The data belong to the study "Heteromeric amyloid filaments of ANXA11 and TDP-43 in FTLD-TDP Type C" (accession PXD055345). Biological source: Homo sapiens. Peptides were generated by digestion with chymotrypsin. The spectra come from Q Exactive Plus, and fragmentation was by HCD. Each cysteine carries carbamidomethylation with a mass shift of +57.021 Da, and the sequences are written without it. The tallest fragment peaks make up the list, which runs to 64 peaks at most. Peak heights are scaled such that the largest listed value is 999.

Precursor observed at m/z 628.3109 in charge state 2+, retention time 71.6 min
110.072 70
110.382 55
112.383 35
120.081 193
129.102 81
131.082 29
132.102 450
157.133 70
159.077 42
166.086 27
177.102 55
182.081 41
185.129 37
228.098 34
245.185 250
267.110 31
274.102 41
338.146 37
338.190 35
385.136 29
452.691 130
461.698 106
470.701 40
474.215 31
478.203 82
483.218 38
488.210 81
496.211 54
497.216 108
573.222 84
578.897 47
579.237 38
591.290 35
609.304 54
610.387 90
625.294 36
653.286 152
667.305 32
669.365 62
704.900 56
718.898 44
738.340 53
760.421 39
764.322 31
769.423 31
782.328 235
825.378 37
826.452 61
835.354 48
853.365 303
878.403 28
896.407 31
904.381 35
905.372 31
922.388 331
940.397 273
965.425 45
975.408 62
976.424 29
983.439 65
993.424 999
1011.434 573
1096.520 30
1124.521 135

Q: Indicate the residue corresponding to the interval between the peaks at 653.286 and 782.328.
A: A gap of 129.042 fits glutamate (E), residue mass 129.043.

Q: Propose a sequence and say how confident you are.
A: DGTEIHEASAIL
Conf.: 0.99

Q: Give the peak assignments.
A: y1 at 132.10, y2 at 245.19, b3 at 274.10, b6 at 653.29, b7 at 782.33, b8 at 853.37, b9 at 940.40, b9++ at 470.70, b10 at 1011.43, b11 at 1124.52, b4-H2O at 385.14, b7-H2O at 764.32, b8-H2O at 835.35, b9-H2O at 922.39, b9-H2O++ at 461.70, b10-H2O at 993.42, b10-H2O++ at 497.22, a6 at 625.29, a10 at 983.44, a11 at 1096.52, internal GT-CO at 131.08, internal AI-CO at 157.13, internal GT at 159.08, internal AI at 185.13, internal HE at 267.11, internal HEA at 338.15, Imm-H at 110.07

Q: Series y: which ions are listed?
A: y1 and y2.

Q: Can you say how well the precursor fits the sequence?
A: Against the calculated m/z of 628.3119, the error is -1.6 ppm.

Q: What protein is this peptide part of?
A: Glutamine amidotransferase-like class 1 domain-containing protein 3, mitochondrial (GATD3, P0DPI2), residues 56 to 67.

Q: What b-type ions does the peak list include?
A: b3, b6, b7, b8, b9, b10 and b11.